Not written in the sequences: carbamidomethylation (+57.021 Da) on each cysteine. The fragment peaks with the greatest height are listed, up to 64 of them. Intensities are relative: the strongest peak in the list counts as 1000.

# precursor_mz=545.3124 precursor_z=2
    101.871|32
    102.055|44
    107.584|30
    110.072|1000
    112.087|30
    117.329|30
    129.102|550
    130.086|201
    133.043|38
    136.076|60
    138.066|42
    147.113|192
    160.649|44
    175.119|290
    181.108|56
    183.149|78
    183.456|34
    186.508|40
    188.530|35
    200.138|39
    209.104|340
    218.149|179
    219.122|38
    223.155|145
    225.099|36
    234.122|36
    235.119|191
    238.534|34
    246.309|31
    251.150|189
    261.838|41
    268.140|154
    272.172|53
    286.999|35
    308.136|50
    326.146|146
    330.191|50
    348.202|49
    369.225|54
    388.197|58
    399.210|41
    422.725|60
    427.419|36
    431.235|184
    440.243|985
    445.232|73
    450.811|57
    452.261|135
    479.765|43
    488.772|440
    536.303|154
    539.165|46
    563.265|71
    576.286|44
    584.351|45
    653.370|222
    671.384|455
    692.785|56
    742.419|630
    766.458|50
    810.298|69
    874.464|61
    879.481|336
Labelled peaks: immonium H = 110.07, immonium R-NH3 = 112.09, y1 = 175.12, internal HA-CO = 181.11, a2 = 183.15, internal HA = 209.10, internal PH = 235.12, y2 = 272.17, b3-H2O = 330.19, b3 = 348.20, y3 = 369.23, y8-H2O^2 = 431.24, y8^2 = 440.24, y9-H2O^2 = 479.77, y9^2 = 488.77, parent-H2O^2 = 536.30, y5 = 584.35, y6-H2O = 653.37, y6 = 671.38, y7 = 742.42, y8 = 879.48
Proposed sequence: LPHASSKPPR (99%)
Modifications: none | Calculated mass: 1088.6091 Da | Error: +1.1 ppm | Share of listed intensity explained: 63% | Measured neutral mass: 1088.610 Da | Order not fixed by the main ion series: S6-K7

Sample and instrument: The sample originates from Homo sapiens. Conditions of this sample: material: ejaculated spermatozoa. Proteins were subjected to digestion with trypsin. Fragmentation was done with HCD.